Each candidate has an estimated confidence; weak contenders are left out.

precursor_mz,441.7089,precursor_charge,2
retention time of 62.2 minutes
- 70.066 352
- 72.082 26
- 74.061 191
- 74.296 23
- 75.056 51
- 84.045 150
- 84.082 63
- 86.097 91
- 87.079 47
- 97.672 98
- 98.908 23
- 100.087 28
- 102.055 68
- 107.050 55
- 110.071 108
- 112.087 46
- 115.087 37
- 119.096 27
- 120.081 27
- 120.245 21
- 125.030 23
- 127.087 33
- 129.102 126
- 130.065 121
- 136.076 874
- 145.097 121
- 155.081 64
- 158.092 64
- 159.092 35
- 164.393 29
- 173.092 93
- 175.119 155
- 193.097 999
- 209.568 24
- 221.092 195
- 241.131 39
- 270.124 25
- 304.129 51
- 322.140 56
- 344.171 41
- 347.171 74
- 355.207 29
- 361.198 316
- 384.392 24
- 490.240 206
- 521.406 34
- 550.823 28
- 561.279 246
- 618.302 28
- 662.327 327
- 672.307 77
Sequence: GYTAEWR (99%)
Modified residues: none
Error: +0.1 ppm
Explained intensity: 71%
Bond coverage: 5 of 6
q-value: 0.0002
Neutral mass: 881.403 Da
Order not shown by the fragments: G1-Y2
Annotation: y1 +R 175.119, y2 +W 361.198, y3 +E 490.240, y4 +A 561.279, y5 +T 662.327, b2 +GY 221.092, b3 +T 322.140, y1-NH3 158.092, y2-NH3 344.171, b3-H2O 304.129, a2 193.097, internal TA-CO 145.097, internal TA-H2O 155.081, internal TA 173.092, imm. T 74.061, imm. E-H2O 84.045, imm. E 102.055, imm. R-NH3 112.087, imm. Y 136.076, imm. W 159.092

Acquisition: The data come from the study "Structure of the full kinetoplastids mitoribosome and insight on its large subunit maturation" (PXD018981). Species listed for the study: Leishmania tarentolae and Trypanosoma cruzi cruzi. Protein cleavage by trypsin. Instrument used: Q Exactive.